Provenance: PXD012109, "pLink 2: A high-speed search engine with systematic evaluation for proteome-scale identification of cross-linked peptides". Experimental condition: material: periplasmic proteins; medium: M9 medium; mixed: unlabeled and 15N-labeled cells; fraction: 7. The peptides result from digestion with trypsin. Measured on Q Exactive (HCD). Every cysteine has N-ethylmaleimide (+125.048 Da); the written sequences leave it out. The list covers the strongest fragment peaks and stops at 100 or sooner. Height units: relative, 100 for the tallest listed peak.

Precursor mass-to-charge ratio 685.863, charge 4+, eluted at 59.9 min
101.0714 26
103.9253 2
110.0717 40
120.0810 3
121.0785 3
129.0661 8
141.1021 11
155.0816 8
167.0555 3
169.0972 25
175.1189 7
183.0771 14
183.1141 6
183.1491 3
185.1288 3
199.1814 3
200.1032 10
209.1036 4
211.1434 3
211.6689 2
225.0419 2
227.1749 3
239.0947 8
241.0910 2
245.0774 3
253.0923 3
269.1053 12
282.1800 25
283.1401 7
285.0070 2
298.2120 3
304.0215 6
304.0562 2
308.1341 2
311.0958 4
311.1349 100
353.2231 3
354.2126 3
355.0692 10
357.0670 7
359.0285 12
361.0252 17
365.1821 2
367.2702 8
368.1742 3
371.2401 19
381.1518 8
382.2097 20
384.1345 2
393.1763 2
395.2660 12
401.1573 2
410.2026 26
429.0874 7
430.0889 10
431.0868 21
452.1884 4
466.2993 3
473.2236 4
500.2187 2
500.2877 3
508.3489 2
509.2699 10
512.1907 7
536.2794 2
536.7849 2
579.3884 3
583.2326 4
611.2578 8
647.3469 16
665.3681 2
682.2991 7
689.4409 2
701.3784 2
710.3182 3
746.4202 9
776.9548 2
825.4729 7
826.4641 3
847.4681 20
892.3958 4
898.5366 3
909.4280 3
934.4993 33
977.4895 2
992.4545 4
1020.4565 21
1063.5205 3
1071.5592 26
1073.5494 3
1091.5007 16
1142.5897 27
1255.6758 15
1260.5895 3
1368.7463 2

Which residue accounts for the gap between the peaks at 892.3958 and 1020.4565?
The distance between the peaks is 128.0607, which fits the residue mass of glutamine (Q), 128.0586.

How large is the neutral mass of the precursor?
(m/z − 1.00728) × 4 = 2739.423 Da.

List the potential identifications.
[Gln->pyro-Glu]-QAQVVMHDQAPALIIAHSTVFEPVR
Estimated probability: 0.99
Next best: n/a

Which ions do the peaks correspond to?
imm Q = 101.0714; imm H = 110.0717; imm F = 120.0810; AP-CO internal = 141.1021; a2 = 155.0816; AP internal = 169.0972; y1 = 175.1189; b2 = 183.0771; AL internal = 185.1288; LI-CO internal = 199.1814; AQ internal = 200.1032; AH internal = 209.1036; LI internal = 227.1749; HD internal = 253.0923; MH internal = 269.1053; PAL internal = 282.1800; a3 = 283.1401; ALI internal = 298.2120; b3 = 311.1349; y3-NH3 = 354.2126; VMH internal = 368.1742; y3 = 371.2401; HDQ internal = 381.1518; a4 = 382.2097; MHD internal = 384.1345; b4-NH3 = 393.1763; PALI internal = 395.2660; b4 = 410.2026; HDQA internal = 452.1884; y4 = 500.2877; PALII internal = 508.3489; b5 = 509.2699; MHDQ internal = 512.1907; y9++ = 536.2794; y9++ M+1 = 536.7849; PALIIA internal = 579.3884; y5 = 647.3469; y6 = 746.4202; y14++ = 776.9548; y15++ = 825.4729; y7 = 847.4681; b8 = 892.3958; y8 = 934.4993; b9 = 1020.4565; y9 = 1071.5592; b10 = 1091.5007; y10 = 1142.5897; y11 = 1255.6758; y12 = 1368.7463